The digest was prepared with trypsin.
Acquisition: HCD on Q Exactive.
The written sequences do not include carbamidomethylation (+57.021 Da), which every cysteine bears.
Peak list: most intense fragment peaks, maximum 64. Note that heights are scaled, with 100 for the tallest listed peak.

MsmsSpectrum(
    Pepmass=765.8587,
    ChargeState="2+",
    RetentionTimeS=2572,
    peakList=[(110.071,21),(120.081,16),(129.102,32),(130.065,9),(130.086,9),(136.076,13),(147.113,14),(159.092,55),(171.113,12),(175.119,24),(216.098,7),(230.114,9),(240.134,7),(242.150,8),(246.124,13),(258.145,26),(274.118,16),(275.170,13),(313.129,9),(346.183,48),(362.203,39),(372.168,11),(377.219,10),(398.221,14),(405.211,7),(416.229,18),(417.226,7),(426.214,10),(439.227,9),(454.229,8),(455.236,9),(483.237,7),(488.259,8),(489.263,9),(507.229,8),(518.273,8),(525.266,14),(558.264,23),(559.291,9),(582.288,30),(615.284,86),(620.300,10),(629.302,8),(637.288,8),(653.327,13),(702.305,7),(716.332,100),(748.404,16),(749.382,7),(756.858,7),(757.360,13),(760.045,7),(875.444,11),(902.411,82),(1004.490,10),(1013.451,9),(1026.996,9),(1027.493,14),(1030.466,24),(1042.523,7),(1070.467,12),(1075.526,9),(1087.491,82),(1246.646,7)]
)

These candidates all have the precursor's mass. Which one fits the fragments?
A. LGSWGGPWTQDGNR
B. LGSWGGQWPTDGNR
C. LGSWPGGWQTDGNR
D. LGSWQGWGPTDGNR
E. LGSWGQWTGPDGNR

Option E, LGSWGQWTGPDGNR. How many b and y ions match? 8 for A, 8 for B, 6 for C, 9 for D and 12 for E.

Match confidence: 99%
Peak labels: imm(W) at 159.092, b2 at 171.113, y1 at 175.119, b3-H2O at 240.134, int. SW-CO at 246.124, b3 at 258.145, int. SW at 274.118, y3 at 346.183, int. WGQ at 372.168, b4-H2O at 426.214, b5-H2O at 483.237, y9-NH3^2 at 507.229, y5 at 558.264, y6 at 615.284, b6 at 629.302, y11^2 at 637.288, y7 at 716.332, precursor-H2O^2 at 756.858, precursor-H2O^2 isotope at 757.360, y8 at 902.411, y9-NH3 at 1013.451, y9 at 1030.466, y10-NH3 at 1070.467, y10 at 1087.491